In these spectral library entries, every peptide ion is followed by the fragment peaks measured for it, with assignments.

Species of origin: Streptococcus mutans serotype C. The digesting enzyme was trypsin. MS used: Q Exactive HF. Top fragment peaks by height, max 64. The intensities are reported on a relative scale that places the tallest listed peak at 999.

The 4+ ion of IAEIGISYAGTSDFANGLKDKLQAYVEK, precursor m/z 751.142
-----
m/z:314.17; i:999; ion:b3
m/z:1078.55; i:931; ion:y20²⁺ M+1
m/z:1042.53; i:860; ion:y19²⁺
m/z:223.11; i:837
m/z:773.45; i:730
m/z:1078.05; i:634; ion:y20²⁺
m/z:1069.54; i:618; ion:y20-NH3²⁺
m/z:303.66; i:573
m/z:1203.60; i:514
m/z:702.41; i:463
m/z:573.30; i:420
m/z:1204.09; i:416
m/z:258.14; i:414; ion:y2-H2O
m/z:1086.60; i:386
m/z:886.53; i:384
m/z:251.10; i:319
m/z:1203.09; i:318; ion:y22²⁺
m/z:964.00; i:306
m/z:215.14; i:302
m/z:1014.53; i:301
m/z:964.49; i:277
m/z:601.36; i:259
m/z:303.70; i:202
m/z:371.19; i:170; ion:int. AEIG
m/z:862.47; i:166; ion:y15²⁺
m/z:1221.67; i:165; ion:y10
m/z:920.47; i:160
m/z:963.49; i:156; ion:y17²⁺
m/z:235.11; i:146
m/z:240.13; i:144
m/z:1168.59; i:143
m/z:484.28; i:143; ion:b5
m/z:978.55; i:142; ion:y8
m/z:609.32; i:138; ion:y5
m/z:788.94; i:138; ion:y14²⁺
m/z:1194.59; i:137; ion:y22-NH3²⁺
m/z:919.98; i:137; ion:y16²⁺
m/z:844.43; i:136
m/z:1093.56; i:134
m/z:375.22; i:129; ion:y3
m/z:403.20; i:125
m/z:672.37; i:122
m/z:300.16; i:117; ion:int. EIG
m/z:399.26; i:115
m/z:1368.67; i:113
m/z:1079.54; i:111
m/z:1057.52; i:110
m/z:884.46; i:110
m/z:1034.02; i:109; ion:y19-NH3²⁺
m/z:948.51; i:109
m/z:456.28; i:106; ion:a5
m/z:1288.62; i:105
m/z:1056.53; i:104
m/z:755.44; i:103
m/z:488.28; i:101
m/z:850.47; i:99; ion:y7
m/z:516.28; i:97
m/z:249.16; i:97
m/z:1014.00; i:97; ion:y18²⁺
m/z:553.30; i:97
m/z:417.22; i:85; ion:y7-NH3²⁺
m/z:286.18; i:84; ion:a3
-----
Confidence: firm

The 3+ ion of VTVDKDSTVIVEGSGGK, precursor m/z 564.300
-----
m/z:633.32; i:999; ion:y7
m/z:405.21; i:764; ion:y5
m/z:534.25; i:746; ion:y6
m/z:746.40; i:642; ion:y8
m/z:945.49; i:321; ion:b9
m/z:129.10; i:320; ion:y1-H2O
m/z:173.13; i:275; ion:a2
m/z:201.12; i:261; ion:b2
m/z:828.41; i:257; ion:b8-H2O
m/z:846.43; i:249; ion:b8
m/z:516.24; i:249; ion:y6-H2O
m/z:261.16; i:237; ion:y3
m/z:185.16; i:208; ion:int. VI-CO
m/z:927.48; i:169; ion:b9-H2O
m/z:217.36; i:152
m/z:348.19; i:147; ion:y4
m/z:128.11; i:140
m/z:628.29; i:120
m/z:646.30; i:119
m/z:845.47; i:112; ion:y9
m/z:810.40; i:110
m/z:658.34; i:107; ion:b6
m/z:204.14; i:101; ion:y2
m/z:226.12; i:95
m/z:217.34; i:94
m/z:303.69; i:74
m/z:745.37; i:64; ion:b7
m/z:183.11; i:57; ion:b2-H2O
m/z:244.13; i:57; ion:y3-NH3
m/z:847.42; i:51
m/z:213.16; i:51; ion:int. VI
m/z:147.11; i:51; ion:y1
m/z:909.46; i:50
m/z:1058.58; i:47; ion:b10
m/z:531.28; i:46
m/z:229.12; i:44; ion:int. VE
m/z:1033.56; i:44; ion:y11
m/z:458.23; i:41; ion:int. VDKD
m/z:1461.69; i:41
m/z:728.39; i:39; ion:y8-H2O
m/z:727.36; i:39; ion:b7-H2O
m/z:615.32; i:36; ion:y7-H2O
m/z:370.13; i:35
m/z:415.22; i:35; ion:b4
m/z:730.36; i:33
-----
Confidence: firm